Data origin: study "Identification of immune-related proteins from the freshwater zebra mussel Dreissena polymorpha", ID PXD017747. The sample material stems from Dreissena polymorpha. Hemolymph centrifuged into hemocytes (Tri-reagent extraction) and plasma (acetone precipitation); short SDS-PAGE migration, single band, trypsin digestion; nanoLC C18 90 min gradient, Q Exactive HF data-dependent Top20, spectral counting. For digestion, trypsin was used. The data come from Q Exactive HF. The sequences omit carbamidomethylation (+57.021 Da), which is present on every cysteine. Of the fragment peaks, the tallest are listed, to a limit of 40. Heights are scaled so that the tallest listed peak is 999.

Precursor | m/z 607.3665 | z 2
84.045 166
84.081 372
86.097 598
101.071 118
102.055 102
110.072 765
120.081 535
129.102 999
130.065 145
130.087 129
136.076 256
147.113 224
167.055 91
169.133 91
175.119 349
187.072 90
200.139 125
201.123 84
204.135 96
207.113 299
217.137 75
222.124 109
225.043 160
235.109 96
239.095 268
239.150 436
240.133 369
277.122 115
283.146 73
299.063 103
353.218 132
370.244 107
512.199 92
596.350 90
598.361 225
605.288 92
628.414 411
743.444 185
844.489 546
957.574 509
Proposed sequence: QKITDGLVALR
Confidence in the match: firm, 99%
Modifications: none
Share of listed intensity explained: 46%
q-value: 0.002
Protein match: VWFD domain-containing protein (DPMN_085264, A0A9D3YFR2)
Residues: 2804-2814
Measured neutral mass: 1212.718 Da
Assigned peaks:
m/z 175.119: y1
m/z 628.414: y6
m/z 743.444: y7
m/z 844.489: y8
m/z 957.574: y9
m/z 370.244: b3
m/z 239.150: b2-H2O
m/z 240.133: b2-NH3
m/z 353.218: b3-NH3
m/z 101.071: a1
m/z 598.361: p-H2O²⁺
m/z 84.045: imm(Q-NH3)
m/z 84.081: imm(K-NH3)
m/z 86.097: imm(L/I)